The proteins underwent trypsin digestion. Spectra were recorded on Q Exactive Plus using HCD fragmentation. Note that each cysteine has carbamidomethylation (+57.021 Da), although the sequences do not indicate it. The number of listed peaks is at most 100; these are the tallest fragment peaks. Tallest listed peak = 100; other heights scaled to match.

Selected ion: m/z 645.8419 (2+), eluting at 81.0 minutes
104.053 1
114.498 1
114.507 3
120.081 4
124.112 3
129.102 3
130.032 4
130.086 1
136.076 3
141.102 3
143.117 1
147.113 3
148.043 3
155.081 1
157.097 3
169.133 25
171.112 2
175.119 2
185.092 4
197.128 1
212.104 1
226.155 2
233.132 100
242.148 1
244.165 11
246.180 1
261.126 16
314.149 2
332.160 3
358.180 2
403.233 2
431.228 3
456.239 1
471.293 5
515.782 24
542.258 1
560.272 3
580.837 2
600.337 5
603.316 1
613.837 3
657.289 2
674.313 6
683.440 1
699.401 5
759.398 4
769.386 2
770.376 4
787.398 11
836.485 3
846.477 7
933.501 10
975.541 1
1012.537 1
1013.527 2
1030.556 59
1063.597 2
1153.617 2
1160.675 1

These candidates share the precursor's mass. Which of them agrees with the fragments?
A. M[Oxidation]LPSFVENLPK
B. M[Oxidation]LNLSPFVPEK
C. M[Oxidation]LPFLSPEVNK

Candidate A, M[Oxidation]LPSFVENLPK. The matched b and y ions number 11 for A, 4 for B and 6 for C.

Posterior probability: 99%
Assigned peaks:
- 147.113: y1
- 244.165: y2
- 471.293: y4
- 600.337: y5
- 699.401: y6
- 846.477: y7
- 933.501: y8
- 1030.556: y9
- 515.782: y9++
- 261.126: b2
- 358.180: b3
- 129.102: y1-H2O
- 130.086: y1-NH3
- 226.155: y2-H2O
- 1012.537: y9-H2O
- 1013.527: y9-NH3
- 197.128: b2-CH4SO
- 233.132: a2
- 157.097: int. PS-CO
- 185.092: int. PS
- 314.149: int. PSF-H2O
- 332.160: int. PSF
- 431.228: int. PSFV
- 560.272: int. PSFVE
- 674.313: int. PSFVEN
- 104.053: immonium M
- 120.081: immonium F